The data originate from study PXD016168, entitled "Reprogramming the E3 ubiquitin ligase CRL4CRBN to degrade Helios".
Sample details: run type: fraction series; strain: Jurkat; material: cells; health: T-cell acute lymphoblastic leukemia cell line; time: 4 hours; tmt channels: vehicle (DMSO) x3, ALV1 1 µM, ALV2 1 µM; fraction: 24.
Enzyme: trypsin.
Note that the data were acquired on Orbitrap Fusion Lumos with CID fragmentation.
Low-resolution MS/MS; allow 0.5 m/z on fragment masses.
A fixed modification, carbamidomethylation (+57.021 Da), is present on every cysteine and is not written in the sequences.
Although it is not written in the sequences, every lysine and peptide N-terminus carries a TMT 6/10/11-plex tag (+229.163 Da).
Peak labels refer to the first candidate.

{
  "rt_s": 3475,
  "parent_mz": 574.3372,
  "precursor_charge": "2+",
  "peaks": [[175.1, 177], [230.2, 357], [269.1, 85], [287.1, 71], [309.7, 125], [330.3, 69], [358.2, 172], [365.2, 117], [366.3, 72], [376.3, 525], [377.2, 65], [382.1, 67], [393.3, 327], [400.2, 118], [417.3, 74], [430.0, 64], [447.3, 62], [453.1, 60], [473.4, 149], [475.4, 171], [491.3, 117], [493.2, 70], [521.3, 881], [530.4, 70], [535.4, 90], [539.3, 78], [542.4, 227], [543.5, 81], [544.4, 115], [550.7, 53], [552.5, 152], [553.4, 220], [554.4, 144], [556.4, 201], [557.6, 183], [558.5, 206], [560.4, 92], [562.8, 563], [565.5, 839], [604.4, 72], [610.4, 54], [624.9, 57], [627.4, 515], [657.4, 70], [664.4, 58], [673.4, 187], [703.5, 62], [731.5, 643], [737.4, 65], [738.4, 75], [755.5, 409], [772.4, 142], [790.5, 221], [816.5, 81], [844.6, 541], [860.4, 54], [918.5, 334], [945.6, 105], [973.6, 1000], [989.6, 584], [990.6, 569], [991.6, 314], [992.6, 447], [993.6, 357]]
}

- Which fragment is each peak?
  175.1 y1
287.1 y2-NH3
365.2 a1
393.3 b1
400.2 y3-NH3
417.3 y3
521.3 b2
530.4 y4
565.5 prec-H2O²⁺
610.4 y5-NH3
627.4 y5
703.5 a4
731.5 b4
737.4 y6-H2O
738.4 y6-NH3
755.5 y6
816.5 a5
844.6 b5
945.6 a6
973.6 b6

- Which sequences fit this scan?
  - YQPLLER, 99%

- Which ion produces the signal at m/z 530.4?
  m/z 530.4: y4, the last 4 residues (LLER), charge 1+.

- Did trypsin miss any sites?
  Zero missed sites.

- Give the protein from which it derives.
  FAST kinase domain-containing protein 1, mitochondrial (FASTKD1, Q53R41), residues 245 to 251.